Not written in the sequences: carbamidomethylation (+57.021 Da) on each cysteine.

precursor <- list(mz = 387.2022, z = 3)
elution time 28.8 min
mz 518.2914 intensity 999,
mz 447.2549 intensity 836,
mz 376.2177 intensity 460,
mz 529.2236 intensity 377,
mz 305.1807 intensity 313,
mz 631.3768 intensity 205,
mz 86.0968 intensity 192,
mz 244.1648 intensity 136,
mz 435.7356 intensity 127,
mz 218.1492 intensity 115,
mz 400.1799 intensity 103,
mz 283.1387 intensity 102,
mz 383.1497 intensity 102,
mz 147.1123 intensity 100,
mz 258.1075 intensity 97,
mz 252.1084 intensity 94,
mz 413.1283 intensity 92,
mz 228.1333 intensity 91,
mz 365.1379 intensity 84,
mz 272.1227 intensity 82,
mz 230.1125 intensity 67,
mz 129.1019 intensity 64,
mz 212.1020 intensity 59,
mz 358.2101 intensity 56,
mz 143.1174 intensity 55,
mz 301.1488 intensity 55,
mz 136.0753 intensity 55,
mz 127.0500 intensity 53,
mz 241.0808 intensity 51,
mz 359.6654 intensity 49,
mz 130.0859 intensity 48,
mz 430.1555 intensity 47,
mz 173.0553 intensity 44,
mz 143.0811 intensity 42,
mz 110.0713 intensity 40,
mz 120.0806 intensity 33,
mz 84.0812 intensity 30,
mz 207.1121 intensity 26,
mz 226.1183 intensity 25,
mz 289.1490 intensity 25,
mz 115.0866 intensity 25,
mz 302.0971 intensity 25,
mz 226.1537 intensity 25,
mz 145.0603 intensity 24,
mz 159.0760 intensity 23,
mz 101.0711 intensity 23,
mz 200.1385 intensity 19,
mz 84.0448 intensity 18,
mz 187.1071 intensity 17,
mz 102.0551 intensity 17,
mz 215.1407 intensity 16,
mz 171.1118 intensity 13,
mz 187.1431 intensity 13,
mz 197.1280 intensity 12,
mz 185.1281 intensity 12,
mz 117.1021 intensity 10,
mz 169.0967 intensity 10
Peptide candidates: {"GDVQELAAASAK": "99%"}
PTMs: none | Formula: C48H82N14O19 | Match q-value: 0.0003 | Observed mass: 1158.585 Da | Residues the ladder does not order: G1-D2
Peak assignments: 84.04 immonium E-H2O; 84.08 immonium K-NH3; 86.10 immonium L/I; 101.07 immonium Q; 102.06 immonium E; 115.09 int. AA-CO; 129.10 y1-H2O; 130.09 y1-NH3; 143.08 int. AA; 145.06 a2; 147.11 y1; 159.08 int. AS; 173.06 b2; 185.13 int. LA; 200.14 y2-H2O; 212.10 int. AAS-H2O; 218.15 y2; 228.13 int. VQ; 230.11 int. AAS; 258.11 int. QE; 272.12 b3; 301.15 int. AAAS; 305.18 y3; 358.21 y4-H2O; 376.22 y4; 400.18 b4; 435.74 y9-H2O^2; 447.25 y5; 518.29 y6; 529.22 b5; 631.38 y7

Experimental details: The origin of the sample is Solanum tuberosum. Sample conditions: material: recombinant protein (GST-StBPA) in vitro kinase reaction; treatment: MBP-StBAK1 kinase domain. Digestion protease: trypsin. Instrument of acquisition: Q Exactive.